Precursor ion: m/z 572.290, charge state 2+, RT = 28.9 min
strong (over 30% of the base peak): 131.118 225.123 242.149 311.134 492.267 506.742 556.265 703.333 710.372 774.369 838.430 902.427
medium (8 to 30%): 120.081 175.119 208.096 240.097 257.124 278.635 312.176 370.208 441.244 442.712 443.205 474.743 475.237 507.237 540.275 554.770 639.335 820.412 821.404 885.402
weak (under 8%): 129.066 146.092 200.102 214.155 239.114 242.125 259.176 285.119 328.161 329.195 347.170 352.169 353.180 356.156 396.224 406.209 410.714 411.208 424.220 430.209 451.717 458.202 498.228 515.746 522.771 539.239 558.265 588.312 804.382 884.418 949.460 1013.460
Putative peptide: IQQAFPM(+15.99)HR (confidence 0.99)
PTMs: oxidation on M7
Monoisotopic mass: 1142.5655 Da
Intensity explained: 74%
Explained peaks:
y7-CH4SO: 838.430
y7: 902.427
y4: 556.265
b2: 242.149
y6: 774.369
y4-CH4SO: 492.267
y5: 703.333
y6-CH4SO: 710.372
b2-NH3: 225.123
y5-CH4SO: 639.335
y8-NH3 2+: 507.237
b3: 370.208
y1: 175.119
y7-NH3 2+: 443.205
b4: 441.244
Imm-F: 120.081
y2: 312.176
y7-NH3: 885.402
int QQ: 257.124
y4 2+: 278.635
y8-NH3: 1013.460
b3-NH3: 353.180
int QA: 200.102
y4-NH3: 539.239
y5 2+: 352.169
int QAF: 347.170
a2: 214.155
b4-NH3: 424.220
int QQA: 328.161
y7 2+: 451.717
y8 2+: 515.746
b5: 588.312

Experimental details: The specimen is from Homo sapiens. Digestion of the proteins employed trypsin. Ion dissociation was performed by HCD.